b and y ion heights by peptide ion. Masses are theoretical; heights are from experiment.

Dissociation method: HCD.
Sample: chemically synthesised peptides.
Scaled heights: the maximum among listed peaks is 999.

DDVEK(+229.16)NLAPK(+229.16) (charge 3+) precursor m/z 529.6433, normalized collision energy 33
231.061 50 b2+
237.168 130 y2++
272.686 20 y3++
330.130 30 b3+
376.276 190 y1+
408.719 20 b5++
459.172 10 b4+
465.740 50 b6++
473.328 999 y2+
522.282 140 b7++
544.366 290 y3+
557.801 40 b8++
564.879 40 y6++
629.400 30 y7++
657.450 40 y4+
771.493 30 y5+
816.430 60 b5+
930.473 50 b6+
1114.594 10 b8+

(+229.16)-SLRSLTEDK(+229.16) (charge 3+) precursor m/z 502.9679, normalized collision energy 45
293.697 320 b3++
317.202 529 b1+
337.213 90 b4++
361.200 20 y4++
376.276 999 y1+
393.755 20 b5++
430.286 529 b2+
444.279 30 b6++
491.303 539 y2+
508.801 110 b7++
566.314 300 b8++
586.387 60 b3+
620.345 380 y3+
673.419 30 b4+
721.393 390 y4+
834.477 110 y5+
921.509 170 y6+
1016.594 40 b7+
1131.621 60 b8+

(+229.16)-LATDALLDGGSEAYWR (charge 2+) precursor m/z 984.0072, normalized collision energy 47
175.119 639 y1+
343.254 729 b1+
361.198 140 y2+
414.291 340 b2+
515.339 110 b3+
524.262 70 y3+
595.299 250 y4+
630.366 999 b4+
701.403 559 b5+
724.341 30 y5+
811.373 20 y6+
814.487 290 b6+
868.395 20 y7+
925.416 350 y8+
1040.443 20 y9+
1042.598 60 b8+
1099.620 10 b9+
1153.527 10 y10+
1337.648 30 y12+

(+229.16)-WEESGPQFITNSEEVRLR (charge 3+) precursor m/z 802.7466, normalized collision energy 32
175.119 500 y1+
272.190 749 y4++
336.711 250 y5++
545.292 250 b2+
674.335 250 b3+
761.367 250 b4+
818.388 999 b5+
866.952 250 y15++
931.474 250 y16++
1043.500 500 b7+
1103.580 250 y9+
1116.560 250 b17++

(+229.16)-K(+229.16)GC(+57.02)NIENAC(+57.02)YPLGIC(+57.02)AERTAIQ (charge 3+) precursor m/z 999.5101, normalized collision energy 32
147.076 130 y1+
260.160 50 y2+
294.218 10 b1++
402.744 30 b3++
459.765 180 b4++
516.307 180 b5++
580.829 430 b6++
587.428 50 b1+
588.346 90 y5+
637.850 619 b7++
664.853 230 y12++
673.369 619 b8++
717.389 40 y6+
746.385 70 y13++
753.384 999 b9++
788.426 80 y7+
826.400 60 y14++
834.916 519 b10++
883.442 30 b11++
918.523 30 b4+
939.984 90 b12++
948.457 200 y8+
968.495 80 b13++
1025.037 30 b14++
1031.607 40 b5+
1061.541 60 y9+
1118.562 260 y10+
1160.650 50 b6+
1231.646 80 y11+
1274.693 40 b7+
1328.699 500 y12+
1345.730 40 b8+
1369.185 20 b20++
1491.762 60 y13+
1505.760 30 b9+
1651.793 30 y14+
1668.824 20 b10+